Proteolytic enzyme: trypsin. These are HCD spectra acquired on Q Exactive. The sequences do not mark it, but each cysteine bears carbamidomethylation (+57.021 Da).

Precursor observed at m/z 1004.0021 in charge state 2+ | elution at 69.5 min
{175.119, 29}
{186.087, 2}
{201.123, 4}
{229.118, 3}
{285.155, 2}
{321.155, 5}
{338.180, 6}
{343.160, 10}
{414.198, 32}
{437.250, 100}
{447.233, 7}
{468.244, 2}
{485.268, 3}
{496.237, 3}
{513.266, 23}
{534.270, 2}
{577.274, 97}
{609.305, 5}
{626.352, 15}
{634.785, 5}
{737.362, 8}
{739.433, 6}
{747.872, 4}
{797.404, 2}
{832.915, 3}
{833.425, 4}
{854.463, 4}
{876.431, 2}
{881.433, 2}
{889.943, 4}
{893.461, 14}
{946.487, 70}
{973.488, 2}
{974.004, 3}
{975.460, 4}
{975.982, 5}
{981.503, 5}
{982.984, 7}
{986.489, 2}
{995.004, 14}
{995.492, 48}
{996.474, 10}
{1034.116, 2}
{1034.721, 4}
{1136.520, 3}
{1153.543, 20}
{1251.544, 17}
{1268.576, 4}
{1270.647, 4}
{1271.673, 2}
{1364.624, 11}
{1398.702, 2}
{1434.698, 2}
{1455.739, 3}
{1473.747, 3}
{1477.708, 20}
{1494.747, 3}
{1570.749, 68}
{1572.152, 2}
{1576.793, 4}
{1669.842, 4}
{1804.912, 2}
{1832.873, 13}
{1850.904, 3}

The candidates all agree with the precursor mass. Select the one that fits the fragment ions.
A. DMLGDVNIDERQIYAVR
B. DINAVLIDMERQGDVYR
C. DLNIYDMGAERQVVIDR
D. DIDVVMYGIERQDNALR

B, sequence DINAVLIDMERQGDVYR. Matching b and y ions: 3 for A, 29 for B, 7 for C and 5 for D.

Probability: 99%
Peak labels: 175.12 y(1); 186.09 int NA; 201.12 a(2); 229.12 b(2); 285.16 int NAV; 321.16 y(2)-NH3; 338.18 y(2); 343.16 b(3); 414.20 b(4); 437.25 y(3); 485.27 a(5); 496.24 b(5)-NH3; 513.27 b(5); 534.27 y(4)-H2O; 577.27 y(9)++; 609.31 y(5); 626.35 b(6); 634.79 y(10)++; 737.36 y(6); 739.43 b(7); 747.87 y(12)++; 797.40 y(13)++; 832.92 y(14)++; 833.43 y(14)++ M+1; 854.46 b(8); 876.43 y(7)-NH3; 881.43 y(15)-NH3++; 889.94 y(15)++; 893.46 y(7); 946.49 y(16)++; 995.00 precursor-H2O++; 995.49 precursor-NH3++; 1136.52 y(9)-NH3; 1153.54 y(9); 1251.54 y(10)-NH3; 1268.58 y(10); 1270.65 b(11); 1364.62 y(11)-NH3; 1398.70 b(12); 1455.74 b(13); 1477.71 y(12)-NH3; 1494.75 y(12); 1570.75 b(14); 1576.79 y(13)-NH3; 1669.84 b(15); 1832.87 b(16)